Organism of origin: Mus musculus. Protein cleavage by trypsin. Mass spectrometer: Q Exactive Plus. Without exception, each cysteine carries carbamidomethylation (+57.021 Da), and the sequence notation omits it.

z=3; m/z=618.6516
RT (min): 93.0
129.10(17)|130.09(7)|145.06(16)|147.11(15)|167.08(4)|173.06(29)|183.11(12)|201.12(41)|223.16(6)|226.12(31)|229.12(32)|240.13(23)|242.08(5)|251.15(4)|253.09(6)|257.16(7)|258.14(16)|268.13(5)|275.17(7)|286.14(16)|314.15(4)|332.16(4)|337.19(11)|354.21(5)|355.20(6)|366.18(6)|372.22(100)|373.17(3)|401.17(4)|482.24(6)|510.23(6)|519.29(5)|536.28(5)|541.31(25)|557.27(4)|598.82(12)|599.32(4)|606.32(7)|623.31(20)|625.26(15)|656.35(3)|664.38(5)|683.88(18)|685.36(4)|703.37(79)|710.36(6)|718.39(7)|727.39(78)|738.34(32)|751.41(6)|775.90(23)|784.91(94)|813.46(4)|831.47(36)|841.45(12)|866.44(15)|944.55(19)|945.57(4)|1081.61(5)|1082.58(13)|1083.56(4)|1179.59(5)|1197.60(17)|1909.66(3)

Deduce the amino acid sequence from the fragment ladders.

The precursor sits at m/z 618.6516 with charge 3+, so the neutral mass is 1852.933 Da.

The y-ion series, read from the C-terminus, with a start of 19.018 (water plus a proton):
y1 147.11: +128.09 = K
y2 275.17: +128.06 = Q
y3 372.22: +97.05 = P
y4 519.29: +147.07 = F
y5 606.32: +87.03 = S
y6 703.37: +97.05 = P
y7 831.47: +128.10 = K
y8 944.55: +113.08 = L/I
y9 1081.61: +137.06 = H
Taking the last y ion from MH+ leaves 772.33 = a gap of unknown composition

The b series goes from the N-terminus, and its starting value is a proton (1.007):
b2 173.06: +172.05 = a gap, perhaps D + G
b3 286.14: +113.08 = L/I
b4 401.17: +115.03 = D

Between the cleavages of b 401.17 and y 1081.61, by the precursor mass: 372.17 = tentatively W + W

Reading, N- to C-terminus: <172.05>LD<372.17>HLKPSFPQK (unresolved stretches are given as masses). I and L are not distinguished.

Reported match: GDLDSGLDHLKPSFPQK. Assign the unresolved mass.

Gap 172.05 -> GD (172.048)
Gap 372.17 -> SGLD (372.164)
Whole peptide: calculated 1852.932 Da, measured 1852.933.

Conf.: 99%
Peak annotations: 147.11 is y1; 275.17 is y2; 372.22 is y3; 519.29 is y4; 606.32 is y5; 703.37 is y6; 831.47 is y7; 944.55 is y8; 1081.61 is y9; 541.31 is y9²⁺; 598.82 is y10²⁺; 683.88 is y12²⁺; 727.39 is y13²⁺; 784.91 is y14²⁺; 841.45 is y15²⁺; 173.06 is b2; 286.14 is b3; 401.17 is b4; 129.10 is y1-H2O; 130.09 is y1-NH3; 257.16 is y2-H2O; 354.21 is y3-H2O; 355.20 is y3-NH3; 685.36 is y6-H2O; 813.46 is y7-H2O; 718.39 is y13-H2O²⁺; 775.90 is y14-H2O²⁺; 268.13 is b3-H2O; 145.06 is a2; 258.14 is a3; 373.17 is a4; 201.12 is internal-DL-CO; 223.16 is internal-HL-CO; 226.12 is internal-PQ; 229.12 is internal-DL; 251.15 is internal-HL; 253.09 is internal-DH; 314.15 is internal-PSF-H2O; 332.16 is internal-PSF; 366.18 is internal-LDH; 557.27 is internal-PSFPQ